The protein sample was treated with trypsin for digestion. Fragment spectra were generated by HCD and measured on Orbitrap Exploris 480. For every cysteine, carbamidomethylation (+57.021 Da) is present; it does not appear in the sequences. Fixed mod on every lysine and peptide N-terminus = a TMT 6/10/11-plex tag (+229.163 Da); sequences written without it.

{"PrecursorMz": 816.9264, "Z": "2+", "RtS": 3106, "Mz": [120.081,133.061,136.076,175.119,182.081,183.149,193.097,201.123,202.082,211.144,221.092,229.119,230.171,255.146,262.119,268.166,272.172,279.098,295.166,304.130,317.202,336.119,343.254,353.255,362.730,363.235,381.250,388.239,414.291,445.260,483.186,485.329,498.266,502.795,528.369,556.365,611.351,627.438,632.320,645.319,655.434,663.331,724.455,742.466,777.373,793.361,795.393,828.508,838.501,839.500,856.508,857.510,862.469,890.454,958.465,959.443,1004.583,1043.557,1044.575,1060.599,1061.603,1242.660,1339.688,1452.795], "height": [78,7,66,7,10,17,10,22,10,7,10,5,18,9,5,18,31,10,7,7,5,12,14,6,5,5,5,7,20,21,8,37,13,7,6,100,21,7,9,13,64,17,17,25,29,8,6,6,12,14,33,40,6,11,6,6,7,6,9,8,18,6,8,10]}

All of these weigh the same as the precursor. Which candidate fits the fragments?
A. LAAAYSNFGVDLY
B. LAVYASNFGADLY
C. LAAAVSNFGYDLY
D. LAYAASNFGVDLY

C, which is LAAAVSNFGYDLY.

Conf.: almost certain
Interpreted peaks: {"y1": 182.08, "y2": 295.17, "b1": 343.25, "b2": 414.29, "b3": 485.33, "b4": 556.37, "b5": 655.43, "b6": 742.47, "b7": 856.51, "b9": 1060.60, "b6-H2O": 724.46, "b7-H2O": 838.50, "a4": 528.37, "a5": 627.44, "a7": 828.51, "internal-GY-CO": 193.10, "internal-DL-CO": 201.12, "internal-SN": 202.08, "internal-GY": 221.09, "internal-DL": 229.12, "internal-NF": 262.12, "internal-YD": 279.10, "internal-GYD": 336.12, "internal-FGYD": 483.19, "F immonium": 120.08, "Y immonium": 136.08, "whole tag": 230.17}